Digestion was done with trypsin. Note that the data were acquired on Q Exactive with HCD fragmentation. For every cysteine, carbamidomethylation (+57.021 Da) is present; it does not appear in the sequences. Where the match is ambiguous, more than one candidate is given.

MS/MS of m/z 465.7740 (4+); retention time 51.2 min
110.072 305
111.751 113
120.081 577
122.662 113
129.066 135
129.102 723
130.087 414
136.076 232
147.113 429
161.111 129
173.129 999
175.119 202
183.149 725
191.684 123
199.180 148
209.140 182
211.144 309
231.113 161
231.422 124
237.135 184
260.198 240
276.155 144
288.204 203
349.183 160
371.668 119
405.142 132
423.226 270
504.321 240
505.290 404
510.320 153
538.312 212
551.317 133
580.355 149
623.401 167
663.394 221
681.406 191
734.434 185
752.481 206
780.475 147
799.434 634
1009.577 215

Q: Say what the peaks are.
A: 147.113 (y1) | 276.155 (y2) | 423.226 (y3) | 551.317 (y4) | 799.434 (y6) | 1009.577 (y8) | 505.290 (y8^2) | 129.066 (b2) | 538.312 (b6) | 129.102 (y1-H2O) | 130.087 (y1-NH3) | 681.406 (y12-H2O^2) | 734.434 (b8-H2O) | 120.081 (immonium F)

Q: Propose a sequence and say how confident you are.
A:
1. AGVRPGLTVPITFKFEK (prob. 99%)

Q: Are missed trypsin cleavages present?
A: Missed cleavage count: 1; located after K14.

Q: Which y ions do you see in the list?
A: y1, y2, y3, y4, y6 and y8.

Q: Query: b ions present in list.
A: b2 and b6.